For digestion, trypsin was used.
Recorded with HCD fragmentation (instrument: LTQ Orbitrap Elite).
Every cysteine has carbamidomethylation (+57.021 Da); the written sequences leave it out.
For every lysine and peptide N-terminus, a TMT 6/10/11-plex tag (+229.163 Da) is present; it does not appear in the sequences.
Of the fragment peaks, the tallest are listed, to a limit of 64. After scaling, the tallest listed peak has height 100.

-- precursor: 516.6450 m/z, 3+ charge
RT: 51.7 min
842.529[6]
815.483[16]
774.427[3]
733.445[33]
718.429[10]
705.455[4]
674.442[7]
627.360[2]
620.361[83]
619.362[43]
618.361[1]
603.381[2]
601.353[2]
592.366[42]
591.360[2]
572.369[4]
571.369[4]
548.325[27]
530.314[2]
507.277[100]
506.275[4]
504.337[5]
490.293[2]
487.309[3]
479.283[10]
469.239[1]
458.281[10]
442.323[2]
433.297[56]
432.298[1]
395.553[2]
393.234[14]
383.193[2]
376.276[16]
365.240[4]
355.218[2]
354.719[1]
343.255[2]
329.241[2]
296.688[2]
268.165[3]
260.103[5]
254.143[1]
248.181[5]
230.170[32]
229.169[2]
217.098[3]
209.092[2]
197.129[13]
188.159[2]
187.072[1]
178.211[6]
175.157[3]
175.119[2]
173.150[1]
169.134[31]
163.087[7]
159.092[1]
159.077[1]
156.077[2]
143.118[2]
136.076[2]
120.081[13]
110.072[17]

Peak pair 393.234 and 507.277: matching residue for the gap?
The interval measures 114.043 and matches asparagine (N), residue mass 114.043.

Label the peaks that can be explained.
136.076 = imm. Y; 159.077 = int. AD-CO; 169.134 = int. PV-CO; 187.072 = int. AD; 197.129 = int. PV; 230.170 = tag ion; 268.165 = int. PVA; 365.240 = a1; 376.276 = y1; 383.193 = int. PVAD; 393.234 = b1; 433.297 = y2; 479.283 = a2; 507.277 = b2; 530.314 = y3-H2O; 548.325 = y3; 592.366 = a3; 601.353 = y4-H2O; 619.362 = y4; 620.361 = b3; 705.455 = a4; 718.429 = y5; 733.445 = b4; 815.483 = y6

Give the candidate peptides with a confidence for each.
1. YNILPVADGK | confident

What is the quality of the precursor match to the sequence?
Theory gives m/z 516.6448; the error is then +0.4 ppm.

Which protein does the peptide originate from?
Pregnancy zone protein (Pzp, Q61838), residues 1348 to 1357.